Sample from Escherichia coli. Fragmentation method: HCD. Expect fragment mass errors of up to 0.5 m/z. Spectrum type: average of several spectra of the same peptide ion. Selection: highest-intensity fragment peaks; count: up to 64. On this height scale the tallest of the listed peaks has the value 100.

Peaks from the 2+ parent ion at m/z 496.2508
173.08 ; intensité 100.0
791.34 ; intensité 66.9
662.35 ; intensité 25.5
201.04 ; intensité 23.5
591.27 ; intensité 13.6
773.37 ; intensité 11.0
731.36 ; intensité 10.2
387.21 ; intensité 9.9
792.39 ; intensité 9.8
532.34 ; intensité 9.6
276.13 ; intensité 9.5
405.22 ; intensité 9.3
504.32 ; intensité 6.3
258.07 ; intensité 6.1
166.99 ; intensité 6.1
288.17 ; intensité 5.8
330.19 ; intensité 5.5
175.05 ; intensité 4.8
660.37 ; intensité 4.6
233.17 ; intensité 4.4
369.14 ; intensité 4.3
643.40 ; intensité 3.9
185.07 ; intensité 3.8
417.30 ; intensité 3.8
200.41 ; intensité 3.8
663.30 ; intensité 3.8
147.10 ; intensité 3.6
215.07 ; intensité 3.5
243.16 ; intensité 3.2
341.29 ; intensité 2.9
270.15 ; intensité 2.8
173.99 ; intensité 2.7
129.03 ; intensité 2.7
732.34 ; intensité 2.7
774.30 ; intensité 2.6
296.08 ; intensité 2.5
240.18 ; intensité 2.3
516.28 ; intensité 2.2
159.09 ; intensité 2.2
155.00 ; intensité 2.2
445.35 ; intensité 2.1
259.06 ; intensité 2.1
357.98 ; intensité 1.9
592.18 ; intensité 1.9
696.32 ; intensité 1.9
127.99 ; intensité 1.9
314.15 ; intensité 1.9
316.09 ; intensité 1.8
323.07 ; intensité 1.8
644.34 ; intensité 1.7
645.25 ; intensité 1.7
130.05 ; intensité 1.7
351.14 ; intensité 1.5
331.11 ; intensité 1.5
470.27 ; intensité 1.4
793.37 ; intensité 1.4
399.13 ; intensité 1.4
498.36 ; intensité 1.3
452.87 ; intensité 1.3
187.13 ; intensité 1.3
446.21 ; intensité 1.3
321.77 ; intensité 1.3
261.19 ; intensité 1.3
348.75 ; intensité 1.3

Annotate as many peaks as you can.
147.10 = y1 +K | 276.13 = y2 +E | 405.22 = y3 +E | 504.32 = y4 +V | 591.27 = y5 +S | 662.35 = y6 +A | 791.34 = y7 +E | 201.04 = b2 +SL | 330.19 = b3 +E | 129.03 = y1-H2O | 258.07 = y2-H2O | 773.37 = y7-H2O | 173.08 = a2 | 387.21 = y3-H2O or y7-H2O++ | 592.18 = y5 isotope | 663.30 = y6 isotope | 792.39 = y7 isotope

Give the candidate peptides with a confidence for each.
SLEASVEEK, high